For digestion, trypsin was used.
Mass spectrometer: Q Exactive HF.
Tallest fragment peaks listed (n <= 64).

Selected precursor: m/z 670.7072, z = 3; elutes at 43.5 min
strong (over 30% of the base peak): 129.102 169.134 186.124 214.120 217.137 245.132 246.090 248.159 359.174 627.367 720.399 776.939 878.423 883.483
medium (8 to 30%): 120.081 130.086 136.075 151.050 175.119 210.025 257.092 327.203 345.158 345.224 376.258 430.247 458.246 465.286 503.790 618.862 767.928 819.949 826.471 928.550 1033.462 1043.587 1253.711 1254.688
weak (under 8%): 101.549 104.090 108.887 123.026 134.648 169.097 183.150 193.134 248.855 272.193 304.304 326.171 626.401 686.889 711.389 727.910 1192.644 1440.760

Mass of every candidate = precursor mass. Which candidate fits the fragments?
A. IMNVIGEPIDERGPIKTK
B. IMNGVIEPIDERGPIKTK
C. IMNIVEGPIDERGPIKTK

It's A: IMNVIGEPIDERGPIKTK. Tally of matched b and y ions: 13 for A, 10 for B and 11 for C.

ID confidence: confident, 99%
Assignments:
| m/z | ion |
|---|---|
| 248.159 | y2 |
| 376.258 | y3 |
| 928.550 | y8 |
| 1043.587 | y9 |
| 1253.711 | y11 |
| 627.367 | y11 2+ |
| 720.399 | y13 2+ |
| 776.939 | y14 2+ |
| 826.471 | y15 2+ |
| 883.483 | y16 2+ |
| 245.132 | b2 |
| 359.174 | b3 |
| 458.246 | b4 |
| 129.102 | y1-H2O |
| 130.086 | y1-NH3 |
| 618.862 | y11-NH3 2+ |
| 711.389 | y13-H2O 2+ |
| 767.928 | y14-H2O 2+ |
| 217.137 | a2 |
| 430.247 | a4 |
| 186.124 | NV-CO internal |
| 214.120 | NV internal |
| 246.090 | MN internal |
| 326.171 | PID internal |
| 327.203 | NVI internal |
| 345.158 | MNV internal |